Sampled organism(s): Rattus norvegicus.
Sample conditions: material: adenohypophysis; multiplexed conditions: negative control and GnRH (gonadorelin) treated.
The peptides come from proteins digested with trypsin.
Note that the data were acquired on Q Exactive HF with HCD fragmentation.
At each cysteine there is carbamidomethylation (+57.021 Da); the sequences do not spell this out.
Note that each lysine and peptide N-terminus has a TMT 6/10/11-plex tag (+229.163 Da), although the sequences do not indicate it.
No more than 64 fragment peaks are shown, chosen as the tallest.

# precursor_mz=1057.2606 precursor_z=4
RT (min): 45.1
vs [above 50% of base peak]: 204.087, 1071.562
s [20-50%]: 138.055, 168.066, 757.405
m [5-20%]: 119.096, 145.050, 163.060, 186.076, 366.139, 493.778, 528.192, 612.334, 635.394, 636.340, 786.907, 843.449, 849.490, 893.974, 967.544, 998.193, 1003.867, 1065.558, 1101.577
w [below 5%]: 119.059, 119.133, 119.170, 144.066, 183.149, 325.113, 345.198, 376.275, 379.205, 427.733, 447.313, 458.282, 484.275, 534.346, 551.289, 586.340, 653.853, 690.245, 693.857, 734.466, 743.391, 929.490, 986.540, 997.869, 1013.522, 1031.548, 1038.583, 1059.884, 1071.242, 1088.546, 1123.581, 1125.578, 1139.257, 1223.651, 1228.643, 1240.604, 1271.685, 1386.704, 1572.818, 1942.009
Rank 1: DLQGNPIAN[+1216.4229]ATISVDGIDHDVTSAK, probability 0.90
Theoretical neutral mass: 4225.0049 Da | Precursor error: +2.0 ppm | Backbone bonds with an ion: 21 of 24 | From protein: Carboxypeptidase E (Cpe, P15087) | Species: Rattus norvegicus | Observed mass: 4225.013 Da | Residues the ladder does not order: G4-N5, P6-I7, G16-I17
Fragment assignments:
- y1 +K, 376.275
- y2 +A, 447.313
- y3 +S, 534.346
- y4 +T, 635.394
- y5 +V, 734.466
- y6 +D, 849.490
- y7 +H, 986.540
- y7^2, 493.778
- y8 +D, 1101.577
- y8^2, 551.289
- y10 +GI, 1271.685
- y10^2, 636.340
- y11 +D, 1386.704
- y11^2, 693.857
- y12^2 +V, 743.391
- y13 +S, 1572.818
- y13^2, 786.907
- y14^2 +I, 843.449
- y15^2 +T, 893.974
- y16^2 +A, 929.490
- b1 +D, 345.198
- b2 +L, 458.282
- b3 +Q, 586.340
- b5 +GN, 757.405
- b7 +PI, 967.544
- b8 +A, 1038.583
- b10 +NA, 1223.651
- y18-17^2, 1013.522
- HexNAc fragment oxonium, 138.055
- HexNAc fragment oxonium, 144.066
- HexNAc-2H2O oxonium, 168.066
- HexNAc-H2O oxonium, 186.076
- HexNAc oxonium, 204.087
- HexHexNAc oxonium, 366.139
- Hex2HexNAc oxonium, 528.192
- Y0^3, 1003.867
- Y1^3, 1071.562
- Y2^3, 1139.257